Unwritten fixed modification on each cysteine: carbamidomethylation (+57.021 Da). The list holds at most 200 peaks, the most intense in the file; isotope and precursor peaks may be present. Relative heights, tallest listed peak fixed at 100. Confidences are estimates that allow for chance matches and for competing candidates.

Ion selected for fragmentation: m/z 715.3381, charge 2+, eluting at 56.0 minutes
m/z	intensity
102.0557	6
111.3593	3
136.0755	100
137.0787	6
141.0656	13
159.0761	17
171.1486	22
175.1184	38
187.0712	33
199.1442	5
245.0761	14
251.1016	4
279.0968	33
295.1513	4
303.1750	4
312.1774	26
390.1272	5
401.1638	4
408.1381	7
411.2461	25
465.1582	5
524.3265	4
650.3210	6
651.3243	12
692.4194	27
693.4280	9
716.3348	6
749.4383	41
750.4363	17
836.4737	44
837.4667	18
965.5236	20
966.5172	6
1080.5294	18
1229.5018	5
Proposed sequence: GEYDESGPAIVHR
ID confidence: 99%
Mods: none
Formula: C61H92N18O22
Calculated monoisotopic mass: 1428.6634 Da
Fragment matches: imm E 102.06 | imm Y 136.08 | imm Y M+1 137.08 | a2 159.08 | y1 175.12 | b2 187.07 | internal-DE 245.08 | internal-YD-28 251.10 | internal-YD 279.10 | y2-17 295.15 | y2 312.18 | internal-EYD-18 390.13 | internal-EYD 408.14 | y3 411.25 | b4 465.16 | y4 524.33 | y6 692.42 | y6 M+1 693.43 | y7 749.44 | y7 M+1 750.44 | y8 836.47 | y9 965.52 | y10 1080.53

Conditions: Sample species: Glycine max. Conditions of this sample: material: leaf; setting: growth chamber, vermiculite; time: 28 days after planting. Digestion enzyme: trypsin. MS instrument: Q Exactive HF.